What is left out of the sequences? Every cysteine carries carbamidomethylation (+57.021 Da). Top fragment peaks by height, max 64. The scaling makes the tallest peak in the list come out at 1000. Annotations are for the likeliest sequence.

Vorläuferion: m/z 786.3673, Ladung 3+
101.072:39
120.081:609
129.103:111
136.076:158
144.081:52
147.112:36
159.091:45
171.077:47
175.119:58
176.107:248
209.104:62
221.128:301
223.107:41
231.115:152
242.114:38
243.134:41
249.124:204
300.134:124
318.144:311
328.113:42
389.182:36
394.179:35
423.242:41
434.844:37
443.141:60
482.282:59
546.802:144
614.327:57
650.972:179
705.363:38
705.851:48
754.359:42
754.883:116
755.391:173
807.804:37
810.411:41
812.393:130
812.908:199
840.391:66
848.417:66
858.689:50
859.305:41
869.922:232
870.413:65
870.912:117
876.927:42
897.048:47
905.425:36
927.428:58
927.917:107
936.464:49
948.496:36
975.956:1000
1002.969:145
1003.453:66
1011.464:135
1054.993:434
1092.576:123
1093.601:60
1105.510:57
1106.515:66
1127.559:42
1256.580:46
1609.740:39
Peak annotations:
- y1 +R, 175.12
- y7(2+), 482.28
- y8 +E, 1092.58
- y8(2+), 546.80
- y11(2+) +AMD, 705.36
- y12(2+) +V, 754.88
- y13(2+) +D, 812.39
- y14(2+) +D, 869.92
- y15(2+) +D, 927.43
- y16(2+) +P, 975.96
- y17(2+) +A, 1011.46
- y18(2+) +S, 1054.99
- y19(2+) +T, 1105.51
- b2 +FT, 249.12
- y17-NH3(2+), 1002.97
- b2-H2O, 231.12
- b3-H2O, 318.14
- b4-H2O, 389.18
- a2, 221.13
- PDD internal, 328.11
- PDDD internal, 443.14
- imm(Q), 101.07
- imm(F), 120.08
- y12(2+) 13C, 755.39
Likeliest peptide: FTSAPDDDVAMDEPFLQFRR (99%)
Molecular formula: C104H153N27O34S; Calculated monoisotopic mass: 2356.0794 Da; Mass error: +0.3 ppm; Bond coverage: 12 of 19; Observed mass: 2356.080 Da

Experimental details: The material is from Homo sapiens. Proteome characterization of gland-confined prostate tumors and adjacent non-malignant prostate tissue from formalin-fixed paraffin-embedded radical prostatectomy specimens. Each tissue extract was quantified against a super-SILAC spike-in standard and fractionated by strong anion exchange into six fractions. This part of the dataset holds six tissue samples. Protein digestion was performed with trypsin. Tandem mass spectra were obtained by HCD.